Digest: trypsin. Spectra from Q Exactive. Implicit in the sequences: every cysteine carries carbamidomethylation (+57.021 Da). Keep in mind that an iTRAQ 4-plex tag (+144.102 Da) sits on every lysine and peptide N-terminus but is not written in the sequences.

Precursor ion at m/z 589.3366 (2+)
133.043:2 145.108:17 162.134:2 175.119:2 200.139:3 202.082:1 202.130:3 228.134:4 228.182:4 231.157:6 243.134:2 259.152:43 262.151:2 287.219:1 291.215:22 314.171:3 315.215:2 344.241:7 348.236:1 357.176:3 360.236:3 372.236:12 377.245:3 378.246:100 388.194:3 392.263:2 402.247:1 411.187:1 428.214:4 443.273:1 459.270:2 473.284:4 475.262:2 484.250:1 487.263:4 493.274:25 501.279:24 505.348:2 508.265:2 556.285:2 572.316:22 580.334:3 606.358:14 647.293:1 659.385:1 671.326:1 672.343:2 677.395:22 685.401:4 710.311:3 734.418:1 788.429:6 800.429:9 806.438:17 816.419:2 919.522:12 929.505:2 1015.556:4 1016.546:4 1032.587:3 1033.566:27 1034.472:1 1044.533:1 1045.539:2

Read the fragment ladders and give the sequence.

Precursor at m/z 589.3366 and 2+, hence neutral mass 1176.659 Da.

y series, read from the C-terminus, beginning at water plus a proton (19.018):
y1 291.215: +272.197 = K(+144.10)
y2 378.246: +87.031 = S
y3 493.274: +115.028 = D
y4 606.358: +113.084 = L/I
y5 677.395: +71.037 = A
y6 806.438: +129.043 = E
y7 919.522: +113.084 = L/I
The last y ion falls 258.14 short of MH+, which corresponds to N with the terminal +144.10

b series, N-terminal residue first, counted from a proton (1.007):
b1 259.152: +258.145 = N with the terminal +144.10
b2 372.236: +113.084 = L/I
b3 501.279: +129.043 = E
b4 572.316: +71.037 = A
b5 685.401: +113.085 = L/I
b6 800.429: +115.028 = D
MH+ minus water minus the last b ion: 359.23 = a gap (could be K(+144.10) + S, in either order)

The peptide assignment is NIEAIDSK, for which the calculated mass is 1176.659 Da. Telling L from I takes more than these masses.

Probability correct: 99%
Assignments:
145.108,tag ion
231.157,a1
243.134,int(IE)
259.152,b1
291.215,y1
314.171,int(IEA)
344.241,a2
360.236,y2-H2O
372.236,b2
378.246,y2
473.284,a3
475.262,y3-H2O
484.250,b3-NH3
493.274,y3
501.279,b3
572.316,b4
580.334,p-H2O++
606.358,y4
659.385,y5-H2O
677.395,y5
685.401,b5
788.429,y6-H2O
800.429,b6
806.438,y6
919.522,y7